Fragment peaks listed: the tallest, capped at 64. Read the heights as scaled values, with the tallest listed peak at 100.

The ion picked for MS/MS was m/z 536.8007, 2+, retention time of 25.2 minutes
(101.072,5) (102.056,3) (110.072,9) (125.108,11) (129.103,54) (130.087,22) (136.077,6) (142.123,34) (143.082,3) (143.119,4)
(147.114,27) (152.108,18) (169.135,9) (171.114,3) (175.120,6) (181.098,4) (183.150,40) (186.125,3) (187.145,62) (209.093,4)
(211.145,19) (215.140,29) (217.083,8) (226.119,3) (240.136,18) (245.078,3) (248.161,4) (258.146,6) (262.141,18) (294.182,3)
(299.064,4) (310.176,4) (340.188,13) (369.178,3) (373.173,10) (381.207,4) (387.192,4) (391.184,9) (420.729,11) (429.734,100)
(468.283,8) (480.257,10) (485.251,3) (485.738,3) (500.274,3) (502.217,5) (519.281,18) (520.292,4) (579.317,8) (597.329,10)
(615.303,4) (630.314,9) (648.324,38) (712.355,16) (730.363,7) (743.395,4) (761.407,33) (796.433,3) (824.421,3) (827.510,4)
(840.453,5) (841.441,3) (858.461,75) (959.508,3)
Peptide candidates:
1. LTPLEKEDK (99%)
PTMs: none
Elemental formula: C47H81N11O17
Calculated mass: 1071.5812 Da
Error: +5.3 ppm
Share of listed intensity explained: 80%
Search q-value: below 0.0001
Protein match: Thioredoxin peroxidase (PRX1, Q5A5A0)
Position in protein: 235-243
Organism: Candida albicans
Residues the ladder does not order: none
Fragment matches:
(101.072,5)(n/a) (102.056,3)(Imm-E) (110.072,9)(n/a) (125.108,11)(n/a) (129.103,54)(y_1-H2O) (130.087,22)(y_1-NH3) (136.077,6)(n/a) (142.123,34)(n/a) (143.082,3)(n/a) (143.119,4)(n/a)
(147.114,27)(y_1) (152.108,18)(n/a) (169.135,9)(n/a) (171.114,3)(n/a) (175.120,6)(n/a) (181.098,4)(n/a) (183.150,40)(int(PL-CO)) (186.125,3)(n/a) (187.145,62)(a_2) (209.093,4)(n/a)
(211.145,19)(int(PL)) (215.140,29)(b_2) (217.083,8)(int(ED-CO)) (226.119,3)(n/a) (240.136,18)(int(EK-H2O)) (245.078,3)(int(ED)) (248.161,4)(n/a) (258.146,6)(int(EK)) (262.141,18)(y_2) (294.182,3)(b_3-H2O)
(299.064,4)(n/a) (310.176,4)(n/a) (340.188,13)(int(PLE)) (369.178,3)(int(EKE-H2O)) (373.173,10)(y_3-H2O) (381.207,4)(y_6²⁺) (387.192,4)(int(EKE)) (391.184,9)(y_3) (420.729,11)(y_7-H2O²⁺) (429.734,100)(y_7²⁺)
(468.283,8)(int(PLEK)) (480.257,10)(y_8²⁺) (485.251,3)(n/a) (485.738,3)(n/a) (500.274,3)(int(LEKE)) (502.217,5)(int(EKED)) (519.281,18)(y_4) (520.292,4)(n/a) (579.317,8)(n/a) (597.329,10)(int(PLEKE))
(615.303,4)(n/a) (630.314,9)(y_5-H2O) (648.324,38)(y_5) (712.355,16)(int(PLEKED)) (730.363,7)(n/a) (743.395,4)(y_6-H2O) (761.407,33)(y_6) (796.433,3)(n/a) (824.421,3)(n/a) (827.510,4)(n/a)
(840.453,5)(y_7-H2O) (841.441,3)(y_7-NH3) (858.461,75)(y_7) (959.508,3)(y_8)

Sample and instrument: In terms of species, the sample is from Candida albicans. The study examines how loss of the main mitochondrial RNA-degrading complex (mtEXO) changes the mitochondrial proteome of Candida albicans. Proteins from mitochondria isolated from mutant and control strains were compared by LC-MS/MS. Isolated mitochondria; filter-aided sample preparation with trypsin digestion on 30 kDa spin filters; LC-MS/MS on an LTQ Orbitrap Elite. Experimental condition: material: isolated mitochondria; extract: FASP trypsin digest. Peptides were generated by digestion with trypsin. Spectra were recorded on LTQ Orbitrap Elite using HCD fragmentation.